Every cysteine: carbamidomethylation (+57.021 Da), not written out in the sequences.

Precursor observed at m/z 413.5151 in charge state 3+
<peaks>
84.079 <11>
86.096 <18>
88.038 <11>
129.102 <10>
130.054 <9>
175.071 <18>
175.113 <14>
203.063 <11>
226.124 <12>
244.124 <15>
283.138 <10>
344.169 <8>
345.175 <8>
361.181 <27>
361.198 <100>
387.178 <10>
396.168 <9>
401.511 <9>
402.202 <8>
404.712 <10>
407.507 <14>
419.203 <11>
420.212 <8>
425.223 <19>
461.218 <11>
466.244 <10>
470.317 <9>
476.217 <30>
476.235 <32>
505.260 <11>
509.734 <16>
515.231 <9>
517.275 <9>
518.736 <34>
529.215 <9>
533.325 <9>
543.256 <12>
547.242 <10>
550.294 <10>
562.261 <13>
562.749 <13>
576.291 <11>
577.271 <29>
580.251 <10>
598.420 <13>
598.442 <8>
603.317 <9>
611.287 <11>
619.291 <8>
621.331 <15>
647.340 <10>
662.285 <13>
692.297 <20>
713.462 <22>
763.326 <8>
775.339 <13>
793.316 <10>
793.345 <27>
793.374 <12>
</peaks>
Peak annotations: 361.20 y2+, 476.22 y3+, 577.27 y4+, 692.30 y5+, 793.35 y6+, 461.22 y7++, 518.74 y8++, 562.26 y9++, 203.06 b2+, 547.24 b5+, 763.33 b7+, 344.17 y2-NH3+, 775.34 y6-H2O+, 509.73 y8-H2O++, 529.22 b5-H2O+, 88.04 a1+, 175.07 a2+, 407.51 precursor-H2O+++, 345.18 internal-DKT
Likeliest peptide: DSDKTDTDWR 99%
Mods: none
Molecular formula: C50H75N15O22
Theoretical neutral mass: 1237.5211 Da
Precursor error: +1.9 ppm
Share of listed intensity explained: 44%
Bond coverage: 8 of 9
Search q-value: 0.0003
Source protein: Eukaryotic translation initiation factor 4B (EIF4B, P23588)
Position in protein: 191-200
Species: Homo sapiens
Stretches of unproven order: W9-R10

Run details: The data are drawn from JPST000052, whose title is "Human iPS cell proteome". The sample was prepared from Homo sapiens. Recorded for this sample: strain: 201B7 (induced pluripotent stem cell line); material: cells. enzyme=trypsin. The mass spectrometer was TripleTOF 5600.